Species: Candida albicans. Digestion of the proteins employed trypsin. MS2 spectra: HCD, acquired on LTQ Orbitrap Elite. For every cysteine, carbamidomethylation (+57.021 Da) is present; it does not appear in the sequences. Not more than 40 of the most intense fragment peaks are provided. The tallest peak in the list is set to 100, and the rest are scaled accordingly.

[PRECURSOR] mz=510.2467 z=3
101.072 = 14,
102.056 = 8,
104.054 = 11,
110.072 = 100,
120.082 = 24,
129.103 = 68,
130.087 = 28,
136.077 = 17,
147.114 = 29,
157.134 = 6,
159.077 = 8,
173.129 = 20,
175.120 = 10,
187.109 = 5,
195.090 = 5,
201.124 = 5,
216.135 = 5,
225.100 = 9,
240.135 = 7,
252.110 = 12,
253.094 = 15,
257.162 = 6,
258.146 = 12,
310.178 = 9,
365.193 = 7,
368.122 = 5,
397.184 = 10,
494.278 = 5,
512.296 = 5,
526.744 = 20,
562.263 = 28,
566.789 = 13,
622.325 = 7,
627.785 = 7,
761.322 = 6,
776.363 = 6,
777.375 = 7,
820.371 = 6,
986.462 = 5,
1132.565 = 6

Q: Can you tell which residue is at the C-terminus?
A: Lysine, K.

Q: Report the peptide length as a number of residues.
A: The peptide has 13 residues.

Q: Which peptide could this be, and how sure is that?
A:
  HDDVSNRVEAMQK, confident

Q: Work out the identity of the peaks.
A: 101.072 -> Imm-Q | 102.056 -> Imm-E | 104.054 -> Imm-M | 110.072 -> Imm-H | 129.103 -> y1-H2O+ | 130.087 -> y1-NH3+ | 147.114 -> y1+ | 187.109 -> VS internal | 225.100 -> a2+ | 253.094 -> b2+ | 257.162 -> y2-H2O+ | 258.146 -> y2-NH3+ | 368.122 -> b3+ | 526.744 -> b9++ | 562.263 -> b10++ | 627.785 -> b11++